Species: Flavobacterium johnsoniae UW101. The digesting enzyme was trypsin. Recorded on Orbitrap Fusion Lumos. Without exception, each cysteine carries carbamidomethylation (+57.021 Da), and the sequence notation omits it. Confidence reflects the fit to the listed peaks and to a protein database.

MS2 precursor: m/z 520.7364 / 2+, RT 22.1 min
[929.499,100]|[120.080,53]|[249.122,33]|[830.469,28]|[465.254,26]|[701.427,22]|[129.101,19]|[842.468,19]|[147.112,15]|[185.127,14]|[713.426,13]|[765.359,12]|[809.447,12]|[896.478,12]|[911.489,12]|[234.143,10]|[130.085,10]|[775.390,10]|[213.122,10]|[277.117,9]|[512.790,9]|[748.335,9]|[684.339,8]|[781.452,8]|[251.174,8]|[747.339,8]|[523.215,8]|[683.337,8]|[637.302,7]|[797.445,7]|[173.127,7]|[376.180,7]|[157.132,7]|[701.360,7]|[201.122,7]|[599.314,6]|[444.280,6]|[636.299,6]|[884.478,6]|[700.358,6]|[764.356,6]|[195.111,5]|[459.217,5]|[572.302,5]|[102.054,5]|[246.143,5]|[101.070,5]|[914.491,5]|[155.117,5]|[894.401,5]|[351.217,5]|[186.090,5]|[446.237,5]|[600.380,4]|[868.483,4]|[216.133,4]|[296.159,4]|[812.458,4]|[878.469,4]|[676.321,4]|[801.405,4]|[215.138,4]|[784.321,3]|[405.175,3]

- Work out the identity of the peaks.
  147.112: y1 +K, 376.180: y3 +ND, 523.215: y4 +M[Oxidation], 636.299: y5 +L, 764.356: y6 +Q, 277.117: b2 +FE, 405.175: b3 +Q, 129.101: y1-H2O, 130.085: y1-NH3, 459.217: y4-CH4SO, 572.302: y5-CH4SO, 700.358: y6-CH4SO, 249.122: a2, 101.070: Imm-Q, 102.054: Imm-E, 120.080: Imm-F

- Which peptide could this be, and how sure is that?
  FEQLM[Oxidation]NDK
Assignment confidence: 99%

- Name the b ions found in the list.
  b2 and b3.

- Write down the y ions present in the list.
  y1, y3, y4, y5 and y6.

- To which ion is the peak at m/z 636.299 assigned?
  Peak at m/z 636.299, assigned y5: the last 5 residues (LMNDK), charge 1+.

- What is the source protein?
  Sporulation domain protein (Fjoh_1633, A5FJF0), residues 38 to 45.